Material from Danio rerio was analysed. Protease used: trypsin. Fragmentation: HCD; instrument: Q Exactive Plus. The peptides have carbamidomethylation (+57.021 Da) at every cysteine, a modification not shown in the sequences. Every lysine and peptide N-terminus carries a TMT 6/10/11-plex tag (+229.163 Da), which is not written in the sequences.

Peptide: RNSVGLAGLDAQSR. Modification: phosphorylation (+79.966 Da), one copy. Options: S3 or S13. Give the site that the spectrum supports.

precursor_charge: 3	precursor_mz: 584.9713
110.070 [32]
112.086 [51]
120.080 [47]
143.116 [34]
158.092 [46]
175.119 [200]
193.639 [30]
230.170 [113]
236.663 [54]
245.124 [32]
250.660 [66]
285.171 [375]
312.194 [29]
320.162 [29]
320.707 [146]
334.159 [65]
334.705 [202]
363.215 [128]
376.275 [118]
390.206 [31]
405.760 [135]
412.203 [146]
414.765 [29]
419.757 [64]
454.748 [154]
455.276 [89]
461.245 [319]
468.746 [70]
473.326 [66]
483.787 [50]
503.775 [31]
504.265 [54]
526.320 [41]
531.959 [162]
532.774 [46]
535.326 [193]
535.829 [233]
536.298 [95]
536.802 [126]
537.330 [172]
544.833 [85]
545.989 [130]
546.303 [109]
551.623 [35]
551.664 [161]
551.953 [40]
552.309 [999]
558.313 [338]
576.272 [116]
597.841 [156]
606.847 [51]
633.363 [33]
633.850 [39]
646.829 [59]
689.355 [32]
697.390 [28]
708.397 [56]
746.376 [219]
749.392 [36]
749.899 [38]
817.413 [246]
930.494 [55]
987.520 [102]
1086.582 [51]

A fit to y(4) at 461.245, y(7) at 746.376 and y(8) at 817.413 is obtained with S3 and not with S13. Assigned site S3: RNS(ph)VGLAGLDAQSR.

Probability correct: 99%
Fragment ions: y(1) at 175.119, y(3) at 390.206, y(4) at 461.245, y(5) at 576.272, y(6) at 689.355, y(7) at 746.376, y(8) at 817.413, y(9) at 930.494, y(10) at 987.520, y(11) at 1086.582, b(1)++ at 193.639, b(2)++ at 250.660, b(3)++ at 334.159, b(5)++ at 412.203, b(6)++ at 468.746, b(7)++ at 504.265, b(8)++ at 532.774, b(10)++ at 646.829, y(1)-NH3 at 158.092, y(2)-NH3 at 245.124, b(3)-H3PO4++ at 285.171, b(4)-H3PO4++ at 334.705, b(5)-H3PO4++ at 363.215, b(6)-H3PO4++ at 419.757, b(7)-H3PO4++ at 455.276, b(8)-H3PO4++ at 483.787, b(10)-H3PO4++ at 597.841, b(11)-H3PO4++ at 633.363, b(12)-H3PO4++ at 697.390, precursor-H3PO4+++ at 552.309, R-NH3 immonium at 112.086, intact tag at 230.170